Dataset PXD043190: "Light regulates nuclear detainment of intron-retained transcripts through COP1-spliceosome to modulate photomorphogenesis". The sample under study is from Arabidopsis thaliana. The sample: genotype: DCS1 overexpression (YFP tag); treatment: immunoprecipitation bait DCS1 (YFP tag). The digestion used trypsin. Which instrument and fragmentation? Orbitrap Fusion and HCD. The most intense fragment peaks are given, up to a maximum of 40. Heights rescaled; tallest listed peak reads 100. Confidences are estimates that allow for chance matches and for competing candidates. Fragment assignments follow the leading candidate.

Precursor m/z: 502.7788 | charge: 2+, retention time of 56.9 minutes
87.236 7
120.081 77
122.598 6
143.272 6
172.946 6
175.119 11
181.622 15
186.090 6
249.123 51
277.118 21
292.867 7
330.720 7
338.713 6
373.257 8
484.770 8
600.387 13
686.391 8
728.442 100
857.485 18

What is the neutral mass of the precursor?
The m/z less the proton mass (1.00728), all multiplied by 2, is 1003.543 Da.

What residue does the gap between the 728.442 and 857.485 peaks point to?
Measured gap 129.043 versus residue mass 129.043: a match to glutamate (E).

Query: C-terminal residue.
Arginine, i.e. R.

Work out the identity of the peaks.
120.08,immonium F
175.12,y(1)
249.12,a(2)
277.12,b(2)
373.26,y(3)
600.39,y(5)
728.44,y(7)
857.49,y(8)

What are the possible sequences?
FEGANLVVR
Confidence in the match: 0.99
Could also be: none found

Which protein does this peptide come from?
At2g27140 (At2g27140, Q9ZVC6), residues 89 to 97 (shared; other genes: 3).

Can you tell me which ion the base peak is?
The signal at m/z 728.442 corresponds to y(7), namely the last 7 residues (GANLVVR), charge 1+.

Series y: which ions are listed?
y1, y3, y5, y7 and y8.